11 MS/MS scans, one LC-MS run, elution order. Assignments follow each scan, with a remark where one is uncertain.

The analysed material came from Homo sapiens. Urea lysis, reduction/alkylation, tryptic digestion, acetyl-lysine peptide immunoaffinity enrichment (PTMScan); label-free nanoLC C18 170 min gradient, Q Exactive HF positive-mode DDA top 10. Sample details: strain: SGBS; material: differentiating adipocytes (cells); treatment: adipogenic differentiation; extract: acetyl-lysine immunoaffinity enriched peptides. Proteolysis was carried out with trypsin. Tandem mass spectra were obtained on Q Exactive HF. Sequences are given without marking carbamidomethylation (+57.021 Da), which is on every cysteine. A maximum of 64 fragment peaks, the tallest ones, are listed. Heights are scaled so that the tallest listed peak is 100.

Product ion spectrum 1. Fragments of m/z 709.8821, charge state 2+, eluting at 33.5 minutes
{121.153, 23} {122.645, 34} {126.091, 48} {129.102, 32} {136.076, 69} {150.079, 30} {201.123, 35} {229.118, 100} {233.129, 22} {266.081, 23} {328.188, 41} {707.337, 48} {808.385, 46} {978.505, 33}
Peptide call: VEVIK[+42.0106]TPM[+15.9949]TSQK
Est. probability: 0.90
Other possibilities: n/a
Matched peaks:
126.09,immonium K(ac)-NH3
129.10,y(1)-H2O
201.12,a(2)
229.12,b(2)
328.19,b(3)
707.34,y(6)
808.39,y(7)

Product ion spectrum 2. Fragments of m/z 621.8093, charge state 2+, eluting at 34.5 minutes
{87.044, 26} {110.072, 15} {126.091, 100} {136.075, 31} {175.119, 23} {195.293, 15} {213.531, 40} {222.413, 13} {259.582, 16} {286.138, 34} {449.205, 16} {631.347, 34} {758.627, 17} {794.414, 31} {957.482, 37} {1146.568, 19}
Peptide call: DK[+42.0106]YYGAQTVR
Est. probability: 0.90
Other possibilities: n/a
Matched peaks:
126.09,immonium K(ac)-NH3
136.08,immonium Y
175.12,y(1)
286.14,b(2)
449.21,b(3)
631.35,y(6)
794.41,y(7)
957.48,y(8)

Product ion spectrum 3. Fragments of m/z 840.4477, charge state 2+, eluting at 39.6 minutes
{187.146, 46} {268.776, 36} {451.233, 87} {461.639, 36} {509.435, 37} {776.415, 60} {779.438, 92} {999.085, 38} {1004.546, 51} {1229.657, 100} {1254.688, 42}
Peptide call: AGPPGAPGAPGAPGPVGPAGK
Est. probability: 0.60
Other possibilities: n/a
Matched peaks:
451.23,b(6)
776.42,y(19)²⁺
779.44,y(9)
1004.55,y(12)
1229.66,y(15)

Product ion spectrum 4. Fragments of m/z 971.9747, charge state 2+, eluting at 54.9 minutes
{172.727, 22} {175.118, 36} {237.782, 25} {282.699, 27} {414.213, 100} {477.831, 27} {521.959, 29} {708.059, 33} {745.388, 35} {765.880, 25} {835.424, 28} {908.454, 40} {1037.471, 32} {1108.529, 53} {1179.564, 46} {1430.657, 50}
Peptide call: WGK[+42.0106]VGGHAAEYGAEALER
Est. probability: 0.90
Other possibilities: n/a
Matched peaks:
175.12,y(1)
414.21,b(3)
745.39,y(7)
835.42,b(8)
908.45,y(8)
1037.47,y(9)
1108.53,y(10)
1179.56,y(11)
1430.66,y(14)

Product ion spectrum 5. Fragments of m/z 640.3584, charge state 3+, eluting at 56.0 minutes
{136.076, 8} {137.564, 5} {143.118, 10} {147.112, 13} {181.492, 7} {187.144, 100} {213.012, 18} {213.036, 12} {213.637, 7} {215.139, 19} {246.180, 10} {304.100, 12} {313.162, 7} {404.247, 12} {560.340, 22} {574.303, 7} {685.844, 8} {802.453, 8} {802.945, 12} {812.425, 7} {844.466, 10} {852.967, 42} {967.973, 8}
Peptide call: TLTGLRPGTEYGIGVSAVK
Est. probability: 0.90
Other possibilities: n/a
Matched peaks:
136.08,immonium Y
147.11,y(1)
187.14,a(2)
215.14,b(2)
246.18,y(2)
404.25,y(4)
560.34,y(6)
802.45,y(16)²⁺
844.47,y(17)-NH3²⁺
852.97,y(17)²⁺

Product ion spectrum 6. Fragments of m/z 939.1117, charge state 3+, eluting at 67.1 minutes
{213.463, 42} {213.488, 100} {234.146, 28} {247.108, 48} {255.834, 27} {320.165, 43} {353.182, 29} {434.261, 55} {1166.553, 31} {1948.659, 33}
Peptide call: YTAQVDAEEK[+42.0106]EDVKSCAEWVSLSK picked at isotope +1
Est. probability: 0.30
Other possibilities: YTAQVDAEEKEDVK[+42.0106]SCAEWVSLSK picked at isotope +1 (0.30)
Localization is not certain.
Matched peaks, assuming the first:
234.15,y(2)
247.11,b(2)-H2O
434.26,y(4)
1166.55,y(10)

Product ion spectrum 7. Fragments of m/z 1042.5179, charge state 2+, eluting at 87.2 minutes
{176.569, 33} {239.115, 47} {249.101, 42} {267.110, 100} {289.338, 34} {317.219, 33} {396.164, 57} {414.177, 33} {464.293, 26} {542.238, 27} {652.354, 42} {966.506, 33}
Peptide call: HEFQGGTFTISNLGMFGIK
Est. probability: 0.90
Other possibilities: n/a
Matched peaks:
239.12,a(2)
249.10,b(2)-H2O
267.11,b(2)
317.22,y(3)
396.16,b(3)-H2O
414.18,b(3)
464.29,y(4)
542.24,b(4)
652.35,y(6)
966.51,y(9)

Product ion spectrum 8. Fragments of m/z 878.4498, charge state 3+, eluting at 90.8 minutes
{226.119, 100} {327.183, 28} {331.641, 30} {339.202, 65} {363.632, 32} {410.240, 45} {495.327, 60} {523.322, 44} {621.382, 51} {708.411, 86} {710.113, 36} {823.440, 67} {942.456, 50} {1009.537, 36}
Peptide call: APQLLIAPFK[+42.0106]EEDEWDSPHIVR picked at isotope +1
Est. probability: 0.90
Other possibilities: n/a
Matched peaks:
226.12,int(PQ)
339.20,int(PQL)
410.24,b(4)
495.33,a(5)
523.32,b(5)
621.38,y(5)
708.41,y(6)
823.44,y(7)

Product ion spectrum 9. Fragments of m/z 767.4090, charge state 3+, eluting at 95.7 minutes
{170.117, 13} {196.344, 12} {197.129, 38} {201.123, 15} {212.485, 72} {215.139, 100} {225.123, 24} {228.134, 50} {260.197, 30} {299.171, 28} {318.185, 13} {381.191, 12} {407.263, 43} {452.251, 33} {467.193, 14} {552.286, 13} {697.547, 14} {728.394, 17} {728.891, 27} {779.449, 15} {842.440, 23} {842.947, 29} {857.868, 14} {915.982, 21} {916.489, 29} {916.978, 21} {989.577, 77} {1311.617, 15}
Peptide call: EIGK[+42.0106]FDLSQNHPLGMAIFLK
Est. probability: 0.90
Other possibilities: n/a
Matched peaks:
201.12,int(LS)
215.14,a(2)
225.12,b(2)-H2O
228.13,int(GK[+42.0106])
260.20,y(2)
407.26,y(3)
452.25,b(4)-H2O
728.39,y(13)²⁺
728.89,y(13)²⁺ iso1
779.45,y(7)
842.44,y(15)²⁺
842.95,y(15)²⁺ iso1
915.98,y(16)²⁺
916.49,y(16)²⁺ iso1
989.58,y(9)
1311.62,b(11)

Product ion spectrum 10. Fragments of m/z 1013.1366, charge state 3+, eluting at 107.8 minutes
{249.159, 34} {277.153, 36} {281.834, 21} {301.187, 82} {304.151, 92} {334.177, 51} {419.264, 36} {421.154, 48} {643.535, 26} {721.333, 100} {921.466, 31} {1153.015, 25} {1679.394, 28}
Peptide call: YLGIPGDK[+42.0106]EYCISSDDLFSLPYCPGK picked at isotope +1
Est. probability: 0.60
Other possibilities: n/a
Matched peaks:
249.16,a(2)
277.15,b(2)
301.19,y(3)
334.18,b(3)
421.15,int(PYC)
721.33,y(6)
921.47,y(8)

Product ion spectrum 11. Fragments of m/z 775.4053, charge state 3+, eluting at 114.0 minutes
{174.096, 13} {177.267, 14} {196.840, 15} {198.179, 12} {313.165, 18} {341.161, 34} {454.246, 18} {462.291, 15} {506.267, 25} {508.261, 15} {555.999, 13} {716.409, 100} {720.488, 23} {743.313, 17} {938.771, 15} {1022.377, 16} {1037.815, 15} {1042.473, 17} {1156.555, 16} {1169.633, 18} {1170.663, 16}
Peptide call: DGGFSHAAWLLPGWLPLPSFR
Est. probability: 0.90
Other possibilities: n/a
Matched peaks:
341.16,int(PGW)
454.25,int(LPGW)
506.27,y(4)
716.41,y(6)
743.31,b(8)
1042.47,b(10)
1169.63,y(10)